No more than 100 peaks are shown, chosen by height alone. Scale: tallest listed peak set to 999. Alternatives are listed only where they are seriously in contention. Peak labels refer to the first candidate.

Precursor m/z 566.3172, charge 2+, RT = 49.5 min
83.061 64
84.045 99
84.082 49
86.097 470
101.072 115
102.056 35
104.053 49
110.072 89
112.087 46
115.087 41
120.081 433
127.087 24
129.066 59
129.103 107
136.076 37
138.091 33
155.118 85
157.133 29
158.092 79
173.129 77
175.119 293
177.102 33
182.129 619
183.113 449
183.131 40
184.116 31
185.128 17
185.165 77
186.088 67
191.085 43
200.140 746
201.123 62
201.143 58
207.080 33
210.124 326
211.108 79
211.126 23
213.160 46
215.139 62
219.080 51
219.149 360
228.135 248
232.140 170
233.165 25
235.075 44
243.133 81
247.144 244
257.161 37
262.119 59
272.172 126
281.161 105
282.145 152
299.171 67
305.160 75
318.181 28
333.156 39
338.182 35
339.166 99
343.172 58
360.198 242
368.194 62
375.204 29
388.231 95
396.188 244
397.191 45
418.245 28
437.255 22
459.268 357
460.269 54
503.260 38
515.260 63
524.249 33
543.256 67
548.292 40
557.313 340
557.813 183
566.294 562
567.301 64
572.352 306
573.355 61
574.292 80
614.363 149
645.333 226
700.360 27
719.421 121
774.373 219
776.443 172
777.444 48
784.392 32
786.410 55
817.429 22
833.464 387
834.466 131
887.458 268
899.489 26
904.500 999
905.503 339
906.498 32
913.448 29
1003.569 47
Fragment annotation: 175.119 y1 +R, 232.140 y2 +G, 360.198 y3 +Q, 459.268 y4 +V, 572.352 y5 +L, 719.421 y6 +F, 776.443 y7 +G, 833.464 y8 +G, 904.500 y9 +A, 1003.569 y10 +V, 228.135 b2 +QV, 299.171 b3 +A, 158.092 y1-NH3, 343.172 y3-NH3, 210.124 b2-H2O, 211.108 b2-NH3, 281.161 b3-H2O, 282.145 b3-NH3, 338.182 b4-H2O, 339.166 b4-NH3, 396.188 b5-NH3, 543.256 b6-NH3, 101.072 a1, 200.140 a2, 557.313 precursor-H2O^2+, 129.066 internal AG, 185.165 internal LV-CO, 186.088 internal QG, 213.160 internal LV, 262.119 internal GGF, 318.181 internal GFL, 333.156 internal AGGF, 375.204 internal GGFL, 84.045 Q-NH3 immonium, 86.097 L/I immonium, 112.087 R-NH3 immonium, 120.081 F immonium, 201.143 a2 isotope, 211.126 b2-H2O isotope, 397.191 b5-NH3 isotope, 460.269 y4 isotope, 557.813 precursor-H2O^2+ isotope, 573.355 y5 isotope, 777.444 y7 isotope, 834.466 y8 isotope, 905.503 y9 isotope, 906.498 y9 2nd isotope
Likeliest peptide: QVAGGFLVQGR 0.99
Calculated mass: 1130.6196 Da | Explained intensity: 61% | Cleavages seen: 10 of 10 | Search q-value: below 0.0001 | Protein: Bifunctional purine biosynthesis protein PurH (purH, A1B5K8) | Organism: Paracoccus denitrificans | Precursor neutral mass: 1130.620 Da | Order taken from the database: none

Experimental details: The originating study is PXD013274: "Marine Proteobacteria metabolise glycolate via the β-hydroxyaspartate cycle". Sample: Paracoccus denitrificans PD1222. The protein sample was treated with trypsin for digestion. The data come from Q Exactive.